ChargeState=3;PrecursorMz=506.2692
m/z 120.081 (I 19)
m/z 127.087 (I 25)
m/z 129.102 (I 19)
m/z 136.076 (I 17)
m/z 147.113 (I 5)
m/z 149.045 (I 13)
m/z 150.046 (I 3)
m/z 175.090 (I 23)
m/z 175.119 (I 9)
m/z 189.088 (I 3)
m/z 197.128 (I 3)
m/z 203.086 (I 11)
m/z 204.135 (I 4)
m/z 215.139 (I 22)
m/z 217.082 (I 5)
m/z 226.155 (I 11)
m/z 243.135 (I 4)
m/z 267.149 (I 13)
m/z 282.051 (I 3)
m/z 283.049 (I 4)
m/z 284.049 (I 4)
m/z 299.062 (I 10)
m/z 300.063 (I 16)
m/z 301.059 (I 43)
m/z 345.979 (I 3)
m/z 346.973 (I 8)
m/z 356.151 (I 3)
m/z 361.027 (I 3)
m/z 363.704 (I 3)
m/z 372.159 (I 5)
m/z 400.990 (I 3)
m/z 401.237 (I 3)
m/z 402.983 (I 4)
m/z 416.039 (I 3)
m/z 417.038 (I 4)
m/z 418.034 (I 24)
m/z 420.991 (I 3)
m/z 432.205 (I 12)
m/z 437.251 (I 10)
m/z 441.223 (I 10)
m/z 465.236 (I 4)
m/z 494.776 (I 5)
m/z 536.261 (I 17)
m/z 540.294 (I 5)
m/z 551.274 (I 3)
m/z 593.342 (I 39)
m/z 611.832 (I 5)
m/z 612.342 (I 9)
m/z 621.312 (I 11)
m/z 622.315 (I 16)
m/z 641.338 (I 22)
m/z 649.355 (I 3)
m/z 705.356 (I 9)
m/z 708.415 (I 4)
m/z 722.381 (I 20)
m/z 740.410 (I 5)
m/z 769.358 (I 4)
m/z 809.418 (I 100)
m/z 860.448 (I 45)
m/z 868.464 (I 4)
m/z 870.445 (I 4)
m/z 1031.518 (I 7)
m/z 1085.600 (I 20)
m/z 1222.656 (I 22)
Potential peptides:
- FFHPKPNIGSSTGK	almost certain
Formula: C70H105N19O19 | Calculated monoisotopic mass: 1515.7834 Da | Precursor error: +1.6 ppm | Intensity explained: 23% | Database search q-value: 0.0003 | Source protein: LIM domain-containing protein jub (LOC113493261, A0A7E5VF89) | Residues the ladder does not order: P6-N7, I8-T12
Matched peaks: imm F (120.081); y(1)-H2O (129.102); y(1) (147.113); y(2) (204.135); a(2) (267.149); b(3) (432.205); internal-PKPN (437.251); y(10)++ (494.776); y(12)++ (611.832); y(7) (649.355); y(9) (860.448); y(11) (1085.600); y(12) (1222.656)

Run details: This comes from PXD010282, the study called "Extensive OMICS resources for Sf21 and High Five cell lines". The study covers Spodoptera frugiperda and Trichoplusia ni. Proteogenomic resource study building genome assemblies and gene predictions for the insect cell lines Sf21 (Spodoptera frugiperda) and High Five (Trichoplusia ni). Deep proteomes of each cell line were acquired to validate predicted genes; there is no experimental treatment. Sample details: strain: High Five; material: cells; extract: tryptic peptides, high pH reversed-phase prefractionated; method: MaxQuant Andromeda peak list, HCD FTMS. Enzyme: trypsin. Fragments with a clear isotope pattern were recalculated as singly charged ions.